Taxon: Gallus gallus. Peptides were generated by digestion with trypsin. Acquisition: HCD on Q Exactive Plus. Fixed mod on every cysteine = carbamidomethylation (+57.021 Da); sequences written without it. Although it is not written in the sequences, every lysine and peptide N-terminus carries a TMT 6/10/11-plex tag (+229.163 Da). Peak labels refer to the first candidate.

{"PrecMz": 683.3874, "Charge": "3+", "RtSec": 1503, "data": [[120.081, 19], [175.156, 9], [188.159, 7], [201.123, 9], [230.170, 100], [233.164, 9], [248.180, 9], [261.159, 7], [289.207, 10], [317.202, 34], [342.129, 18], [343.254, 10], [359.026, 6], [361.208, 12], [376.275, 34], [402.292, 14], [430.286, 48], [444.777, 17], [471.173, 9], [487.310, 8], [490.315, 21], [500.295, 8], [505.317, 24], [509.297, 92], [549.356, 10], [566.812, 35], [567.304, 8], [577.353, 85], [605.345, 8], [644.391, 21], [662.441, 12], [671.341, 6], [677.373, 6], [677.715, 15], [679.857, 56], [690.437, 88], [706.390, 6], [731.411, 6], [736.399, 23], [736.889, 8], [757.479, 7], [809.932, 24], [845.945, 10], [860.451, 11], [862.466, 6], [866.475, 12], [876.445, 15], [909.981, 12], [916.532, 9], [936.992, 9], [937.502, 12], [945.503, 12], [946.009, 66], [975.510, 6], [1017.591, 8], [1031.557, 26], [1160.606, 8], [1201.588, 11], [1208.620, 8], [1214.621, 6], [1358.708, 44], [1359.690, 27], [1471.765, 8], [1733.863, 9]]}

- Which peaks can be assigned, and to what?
  y1 +K = 376.275 | y2 +E = 505.317 | y5++ +NLR = 444.777 | y6 +E = 1017.591 | y6++ = 509.297 | y7++ +D = 566.812 | y9 +PE = 1358.708 | y9++ = 679.857 | y10++ +L = 736.399 | y11++ +F = 809.932 | y12++ +L = 866.475 | b1 +S = 317.202 | b2 +L = 430.286 | b3 +F = 577.353 | b4 +L = 690.437 | b6 +PE = 916.532 | b7 +D = 1031.557 | b8 +E = 1160.606 | y2-H2O = 487.310 | y3-NH3 = 644.391 | y4-NH3 = 757.479 | y6-H2O++ = 500.295 | y9-NH3++ = 671.341 | a1 = 289.207 | a2 = 402.292 | a3 = 549.356 | a4 = 662.441 | precursor-NH3+++ = 677.715 | LF-CO internal = 233.164 | LF internal = 261.159 | PED internal = 342.129 | PEDE internal = 471.173 | immonium F = 120.081 | intact tag = 230.170

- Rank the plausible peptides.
  SLFLPEDENLREK (prob. 99%)

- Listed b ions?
  b1, b2, b3, b4, b6, b7 and b8.

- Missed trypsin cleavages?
  1 found, after R11.

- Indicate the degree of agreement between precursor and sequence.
  Calculated m/z: 683.3858; error: +2.4 ppm.

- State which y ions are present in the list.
  y1, y2, y5, y6, y7, y9, y10, y11 and y12.